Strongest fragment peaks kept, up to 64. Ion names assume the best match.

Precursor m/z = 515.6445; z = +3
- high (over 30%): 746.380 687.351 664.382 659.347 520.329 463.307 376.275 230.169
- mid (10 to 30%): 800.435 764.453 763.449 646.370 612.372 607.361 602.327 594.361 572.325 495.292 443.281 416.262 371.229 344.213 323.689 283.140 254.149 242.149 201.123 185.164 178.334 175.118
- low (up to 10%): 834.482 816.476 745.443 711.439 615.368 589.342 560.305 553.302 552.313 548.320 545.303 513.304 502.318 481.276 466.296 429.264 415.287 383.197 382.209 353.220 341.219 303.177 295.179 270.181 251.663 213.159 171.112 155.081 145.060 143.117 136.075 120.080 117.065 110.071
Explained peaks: {"int GS-CO": 117.065, "int VA-CO": 143.117, "int GS": 145.060, "int VA": 171.112, "a(2)": 185.164, "int TV": 201.123, "b(2)": 213.159, "intact tag": 230.169, "int LQ": 242.149, "y(3)-H2O^2": 251.663, "int VVA": 270.181, "y(4)-H2O^2": 295.179, "y(5)-H2O^2": 323.689, "b(3)": 341.219, "int ATVV": 371.229, "y(1)": 376.275, "y(2)": 463.307, "b(5)-H2O": 495.292, "y(3)-H2O": 502.318, "b(5)": 513.304, "y(3)": 520.329, "b(6)-H2O": 594.361, "y(4)": 607.361, "b(6)": 612.372, "y(5)-H2O": 646.370, "y(5)": 664.382, "b(7)": 711.439, "y(6)-H2O": 745.443, "y(6)": 763.449, "y(7)-H2O": 816.476, "y(7)": 834.482}
Best match: VLQATVVAVGSGSK[+229.1629], 99%
Mods: a TMT 6/10/11-plex tag on K14 | Monoisotopic mass: 1543.9136 Da | Precursor error: -1.3 ppm | Share of listed intensity explained: 53% | Bond coverage: 11 of 13 | Neutral mass: 1543.912 Da

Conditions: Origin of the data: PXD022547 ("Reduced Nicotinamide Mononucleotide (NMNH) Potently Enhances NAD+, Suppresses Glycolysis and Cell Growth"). The sample material stems from Homo sapiens. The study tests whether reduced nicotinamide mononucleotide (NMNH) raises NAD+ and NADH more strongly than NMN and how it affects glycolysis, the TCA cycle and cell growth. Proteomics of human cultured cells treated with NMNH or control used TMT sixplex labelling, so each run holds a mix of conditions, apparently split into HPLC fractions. Sample conditions: material: cultured cells. Proteins were digested with trypsin. Peptides were fragmented with HCD and the spectra were recorded on Orbitrap Fusion Lumos.